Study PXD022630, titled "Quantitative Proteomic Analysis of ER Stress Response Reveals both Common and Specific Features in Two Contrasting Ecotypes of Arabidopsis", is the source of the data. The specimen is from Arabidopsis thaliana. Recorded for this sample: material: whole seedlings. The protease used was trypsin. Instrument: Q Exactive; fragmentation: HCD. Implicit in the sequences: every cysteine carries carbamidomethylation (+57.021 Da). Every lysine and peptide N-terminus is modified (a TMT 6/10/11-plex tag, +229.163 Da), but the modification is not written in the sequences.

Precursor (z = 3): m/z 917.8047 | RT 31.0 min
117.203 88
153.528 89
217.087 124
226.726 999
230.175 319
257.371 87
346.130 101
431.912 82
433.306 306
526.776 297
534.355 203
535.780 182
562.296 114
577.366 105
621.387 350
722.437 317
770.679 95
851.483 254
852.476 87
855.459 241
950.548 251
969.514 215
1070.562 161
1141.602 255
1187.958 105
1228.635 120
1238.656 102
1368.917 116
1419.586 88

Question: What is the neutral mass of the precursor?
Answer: It comes to 2750.392 Da, via (m/z − 1.00728) × 3.

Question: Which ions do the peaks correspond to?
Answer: 433.306 y(2), 534.355 y(3), 621.387 y(4), 722.437 y(5), 851.483 y(6), 950.548 y(7), 577.366 b(3), 855.459 b(5), 969.514 b(6), 1070.562 b(7), 1141.602 b(8), 1228.635 b(9), 217.087 int(SE), 346.130 int(ETD), 230.175 intact tag, 852.476 y(6) iso1

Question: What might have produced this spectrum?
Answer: VFTYDNTASETDEVVETSTGK
Posterior probability: 0.99

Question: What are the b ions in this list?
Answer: b3, b5, b6, b7, b8 and b9.

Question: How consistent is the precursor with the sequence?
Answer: From the calculated m/z, 917.7919, an error of +13.9 ppm follows.

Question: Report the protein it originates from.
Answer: Zinc finger CCCH domain-containing protein 33 (ZFN1, Q8GXX7), residues 349 to 369.